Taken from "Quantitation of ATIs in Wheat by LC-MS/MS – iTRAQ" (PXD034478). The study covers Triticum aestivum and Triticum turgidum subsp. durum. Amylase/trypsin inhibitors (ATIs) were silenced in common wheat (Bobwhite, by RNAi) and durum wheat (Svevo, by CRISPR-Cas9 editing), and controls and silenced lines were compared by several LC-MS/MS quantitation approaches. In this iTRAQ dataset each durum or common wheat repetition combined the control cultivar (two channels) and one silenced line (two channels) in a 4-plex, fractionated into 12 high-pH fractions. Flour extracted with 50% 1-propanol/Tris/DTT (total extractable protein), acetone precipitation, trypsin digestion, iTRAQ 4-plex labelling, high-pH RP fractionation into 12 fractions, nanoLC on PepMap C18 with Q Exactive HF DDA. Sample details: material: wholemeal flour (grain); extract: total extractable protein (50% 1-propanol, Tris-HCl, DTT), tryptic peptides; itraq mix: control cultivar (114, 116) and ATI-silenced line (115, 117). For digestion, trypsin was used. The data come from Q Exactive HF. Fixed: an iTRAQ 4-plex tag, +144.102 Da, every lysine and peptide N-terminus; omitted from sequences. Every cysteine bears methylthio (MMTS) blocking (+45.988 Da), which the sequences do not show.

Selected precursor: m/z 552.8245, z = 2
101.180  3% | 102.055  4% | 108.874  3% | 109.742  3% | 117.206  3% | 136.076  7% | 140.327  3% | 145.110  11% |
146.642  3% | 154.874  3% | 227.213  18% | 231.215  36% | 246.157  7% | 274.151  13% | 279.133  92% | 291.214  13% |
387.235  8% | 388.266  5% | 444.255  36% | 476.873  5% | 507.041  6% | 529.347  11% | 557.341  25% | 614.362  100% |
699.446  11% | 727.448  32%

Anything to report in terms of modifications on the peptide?
Modifications to report: none.

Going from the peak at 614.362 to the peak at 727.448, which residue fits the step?
The separation is 113.086, consistent with leucine or isoleucine (L/I) at residue mass 113.084.

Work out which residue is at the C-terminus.
Tyrosine, symbol Y.

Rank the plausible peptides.
ELGIGIVPY
Assignment confidence: near certain

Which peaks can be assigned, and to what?
immonium E 102.055
immonium Y 136.076
tag ion 145.110
a1 246.157
b1 274.151
y2 279.133
b2 387.235
b3 444.255
a4 529.347
b4 557.341
b5 614.362
a6 699.446
b6 727.448

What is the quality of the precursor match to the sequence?
Calculated m/z: 552.8247; error: -0.4 ppm.

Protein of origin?
NADP-dependent oxidoreductase domain-containing protein (TRITD_7Av1G059930, A0A9R0Z944, Triticum turgidum), residues 206 to 214 (not unique: other genes encoding it, 10).

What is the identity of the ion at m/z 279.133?
The signal at m/z 279.133 corresponds to y2, namely the last 2 residues (PY), charge 1+.

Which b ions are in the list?
b1, b2, b3, b4, b5 and b6.